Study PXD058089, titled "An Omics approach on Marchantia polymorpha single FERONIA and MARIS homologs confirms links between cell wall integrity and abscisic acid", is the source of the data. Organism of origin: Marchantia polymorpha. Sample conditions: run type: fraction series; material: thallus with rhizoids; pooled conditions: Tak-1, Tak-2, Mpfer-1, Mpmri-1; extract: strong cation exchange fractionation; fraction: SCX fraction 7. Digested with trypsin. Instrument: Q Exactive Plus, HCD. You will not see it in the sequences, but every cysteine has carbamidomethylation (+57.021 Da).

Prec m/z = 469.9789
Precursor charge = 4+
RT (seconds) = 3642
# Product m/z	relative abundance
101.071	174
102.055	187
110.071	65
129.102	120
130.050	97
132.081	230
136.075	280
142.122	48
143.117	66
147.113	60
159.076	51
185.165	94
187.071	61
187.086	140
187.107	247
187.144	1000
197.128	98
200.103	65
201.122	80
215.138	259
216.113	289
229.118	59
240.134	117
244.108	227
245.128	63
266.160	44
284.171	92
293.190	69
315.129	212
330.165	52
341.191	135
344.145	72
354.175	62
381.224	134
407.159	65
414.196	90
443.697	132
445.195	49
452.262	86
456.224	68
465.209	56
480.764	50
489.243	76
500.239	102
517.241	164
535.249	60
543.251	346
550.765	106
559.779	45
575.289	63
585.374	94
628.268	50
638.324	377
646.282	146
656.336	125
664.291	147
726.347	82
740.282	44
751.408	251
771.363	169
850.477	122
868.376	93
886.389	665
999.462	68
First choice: EKGGYEITIDDISDGHK [99%]
Precursor error: +0.8 ppm
Matched intensity: 63%
Bonds covered: 12 of 16
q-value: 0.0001
Observed mass: 1875.886 Da
Peak labels:
102.06,a1
110.07,imm(H)
129.10,y1-H2O
136.08,imm(Y)
147.11,y1
187.14,IT-CO internal
197.13,IT-H2O internal
201.12,IS internal
215.14,IT internal
229.12,ID internal
240.13,b2-H2O
266.16,y2-H2O
284.17,y2
330.17,TID internal
341.19,y3
344.15,IDD internal
354.18,b4-H2O
407.16,GGYE internal
443.70,y8++
445.20,TIDD internal
456.22,y4
500.24,y9++
517.24,b5-H2O
535.25,b5
543.25,y5
550.77,y10++
638.32,y6-H2O
646.28,b6-H2O
656.34,y6
664.29,b6
771.36,y7
868.38,y8-H2O
886.39,y8
999.46,y9
Likely also present: GWDAQVLGEAPHK (3+), giving b2 244.11, y3 381.22, y4 452.26, y7 751.41, y8 850.48